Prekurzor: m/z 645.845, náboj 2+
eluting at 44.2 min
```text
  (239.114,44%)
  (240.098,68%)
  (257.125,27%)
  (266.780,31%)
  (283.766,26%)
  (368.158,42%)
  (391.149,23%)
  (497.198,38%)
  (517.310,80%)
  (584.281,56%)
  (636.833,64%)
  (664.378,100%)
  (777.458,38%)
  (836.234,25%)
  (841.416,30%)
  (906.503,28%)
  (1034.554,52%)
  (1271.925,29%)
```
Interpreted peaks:
239.114,b2-18
240.098,b2-17
257.125,b2
368.158,b3-17
497.198,b4-17
517.310,y4
636.833,prec-18(2+)
664.378,y5
777.458,y6
906.503,y7
1034.554,y8
Top hit: QQQELFAK[+72.0211]AR 0.90
Modified residues: lactylation on K8; Elemental formula: C56H91N17O18; Monoisotopic mass: 1289.6728 Da; Matched intensity: 72%; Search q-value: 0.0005; Neutral mass: 1289.675 Da; Order not shown by the fragments: A7-R10

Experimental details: Derived from Homo sapiens. Sample conditions: strain: HepG2; material: cells; health: hepatoblastoma; genotype: SIRT1 knockout; extract: lysine lactylation peptide enrichment (pan anti-Kla). Digest: trypsin. Instrument used: Q Exactive HF. Fragmentation used: HCD.